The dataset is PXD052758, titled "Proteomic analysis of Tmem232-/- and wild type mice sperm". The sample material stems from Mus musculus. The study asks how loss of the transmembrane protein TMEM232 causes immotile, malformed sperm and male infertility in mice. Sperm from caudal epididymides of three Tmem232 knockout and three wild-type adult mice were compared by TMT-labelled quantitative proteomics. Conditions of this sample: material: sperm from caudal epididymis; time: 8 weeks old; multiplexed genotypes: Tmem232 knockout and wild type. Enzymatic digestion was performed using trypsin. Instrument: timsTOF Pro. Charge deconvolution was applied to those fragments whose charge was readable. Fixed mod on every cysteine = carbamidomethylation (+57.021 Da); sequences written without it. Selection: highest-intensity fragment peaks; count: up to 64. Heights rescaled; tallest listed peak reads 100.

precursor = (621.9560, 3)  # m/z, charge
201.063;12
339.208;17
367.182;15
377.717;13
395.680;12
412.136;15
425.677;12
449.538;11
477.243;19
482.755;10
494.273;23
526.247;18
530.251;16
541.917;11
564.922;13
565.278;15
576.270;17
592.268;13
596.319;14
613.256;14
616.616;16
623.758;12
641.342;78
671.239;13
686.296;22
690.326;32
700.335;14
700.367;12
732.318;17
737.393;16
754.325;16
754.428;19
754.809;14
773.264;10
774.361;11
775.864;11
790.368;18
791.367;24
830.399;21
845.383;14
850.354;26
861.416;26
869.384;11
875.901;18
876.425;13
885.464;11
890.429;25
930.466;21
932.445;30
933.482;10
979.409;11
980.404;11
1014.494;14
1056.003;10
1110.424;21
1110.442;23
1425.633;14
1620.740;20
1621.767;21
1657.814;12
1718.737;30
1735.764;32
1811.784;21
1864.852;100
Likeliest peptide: KDLHFLMECNHEYK [99%]
Elemental formula: C82H122N22O24S2 | Matched intensity: 37% | Backbone bonds with an ion: 11 of 13 | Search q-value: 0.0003 | Protein: Sorting nexin-9 (Snx9, Q91VH2) | Organism: Mus musculus | Measured neutral mass: 1862.846 Da
Explained peaks: 576.270 (y4), 690.326 (y5), 850.354 (y6), 425.677 (y6^2+), 979.409 (y7), 1110.442 (y8), 754.325 (y11^2+), 1620.740 (y12), 1735.764 (y13), 494.273 (b4), 641.342 (b5), 754.428 (b6), 377.717 (b6^2+), 885.464 (b7), 1014.494 (b8), 1425.633 (b11), 1718.737 (y13-17), 339.208 (b3-18), 477.243 (b4-17), 737.393 (b6-17), 980.404 (y7 isotope)